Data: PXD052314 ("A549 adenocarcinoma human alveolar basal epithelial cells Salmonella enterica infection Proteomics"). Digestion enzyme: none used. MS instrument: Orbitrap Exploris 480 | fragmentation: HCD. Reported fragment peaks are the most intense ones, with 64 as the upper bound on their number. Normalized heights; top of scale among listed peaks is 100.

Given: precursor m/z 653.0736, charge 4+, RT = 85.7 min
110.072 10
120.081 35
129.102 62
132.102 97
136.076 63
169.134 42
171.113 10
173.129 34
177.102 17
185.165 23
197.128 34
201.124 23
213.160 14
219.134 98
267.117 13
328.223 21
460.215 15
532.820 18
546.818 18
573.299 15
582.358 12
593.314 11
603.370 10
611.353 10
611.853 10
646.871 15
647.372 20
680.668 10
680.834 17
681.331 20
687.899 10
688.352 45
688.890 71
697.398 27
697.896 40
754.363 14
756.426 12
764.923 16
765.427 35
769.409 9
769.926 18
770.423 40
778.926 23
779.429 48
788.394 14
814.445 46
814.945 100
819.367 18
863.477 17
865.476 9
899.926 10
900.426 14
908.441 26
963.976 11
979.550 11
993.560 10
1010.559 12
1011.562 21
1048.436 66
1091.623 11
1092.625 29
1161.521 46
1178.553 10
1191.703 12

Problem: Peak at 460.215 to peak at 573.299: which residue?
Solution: Spacing 113.084 -> leucine or isoleucine (L/I), residue mass 113.084.

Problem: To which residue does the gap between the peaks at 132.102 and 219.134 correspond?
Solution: The separation is 87.032, consistent with serine (S) at residue mass 87.032.

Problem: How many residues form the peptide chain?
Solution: The peptide is 22 residues long.

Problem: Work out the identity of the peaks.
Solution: 132.10 (y1 +L), 219.13 (y2 +S), 460.22 (b4), 573.30 (b5 +I), 819.37 (b7 +DM), 1048.44 (b9 +ND), 1161.52 (b10 +I), 680.83 (b12++ +KA), 754.36 (b13++ +F), 899.93 (b15++ +YQ), 963.98 (b16++ +K), 201.12 (y2-H2O), 120.08 (imm(F)), 136.08 (imm(Y)), 681.33 (b12++ isotope), 900.43 (b15++ isotope)

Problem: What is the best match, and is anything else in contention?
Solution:
- SRSEIDMNDIKAFYQKMYGISL, probability 99%

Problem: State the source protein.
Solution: Annexin A1 (ANXA1, P04083, Homo sapiens), residues 302 to 323.

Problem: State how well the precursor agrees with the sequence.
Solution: Calculation gives m/z 653.0739, hence an error of -0.5 ppm.

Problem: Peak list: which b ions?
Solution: b4, b5, b7, b9, b10, b12, b13, b15 and b16.

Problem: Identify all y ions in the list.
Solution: y1 and y2.